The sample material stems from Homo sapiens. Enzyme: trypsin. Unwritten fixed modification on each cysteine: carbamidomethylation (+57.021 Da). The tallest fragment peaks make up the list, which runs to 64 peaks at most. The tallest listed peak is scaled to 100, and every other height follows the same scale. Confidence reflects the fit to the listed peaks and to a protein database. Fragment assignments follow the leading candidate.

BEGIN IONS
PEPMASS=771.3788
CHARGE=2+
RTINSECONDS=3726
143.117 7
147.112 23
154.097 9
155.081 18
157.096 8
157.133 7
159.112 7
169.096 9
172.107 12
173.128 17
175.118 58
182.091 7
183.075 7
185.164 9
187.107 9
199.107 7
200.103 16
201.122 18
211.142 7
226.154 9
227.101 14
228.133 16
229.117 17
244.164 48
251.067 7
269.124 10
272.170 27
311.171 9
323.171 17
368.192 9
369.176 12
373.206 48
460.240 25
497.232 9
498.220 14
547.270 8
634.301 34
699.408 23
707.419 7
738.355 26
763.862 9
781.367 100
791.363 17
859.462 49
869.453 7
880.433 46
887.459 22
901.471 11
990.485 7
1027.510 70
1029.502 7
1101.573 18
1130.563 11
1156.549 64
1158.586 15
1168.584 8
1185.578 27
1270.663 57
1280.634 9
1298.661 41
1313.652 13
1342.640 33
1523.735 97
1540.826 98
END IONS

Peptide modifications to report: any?
No, none to report.

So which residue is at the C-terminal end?
Residue: lysine (K).

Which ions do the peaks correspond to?
147.11  y(1) +K
373.21  y(3) +PE
460.24  y(4) +S
547.27  y(5) +S
634.30  y(6) +S
781.37  y(7) +F
880.43  y(8) +V
1027.51  y(9) +F
1156.55  y(10) +E
1342.64  y(12) +SV
200.10  b(2) +QA
182.09  b(2)-H2O
183.08  b(2)-NH3
269.12  b(3)-H2O
368.19  b(4)-H2O
369.18  b(4)-NH3
497.23  b(5)-H2O
498.22  b(5)-NH3
172.11  a(2)

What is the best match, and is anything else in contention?
QASVEFVFSSSPEK
Match confidence: confident

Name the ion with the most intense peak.
m/z 781.367 is labelled y(7), which refers to the last 7 residues (FSSSPEK), charge 1+.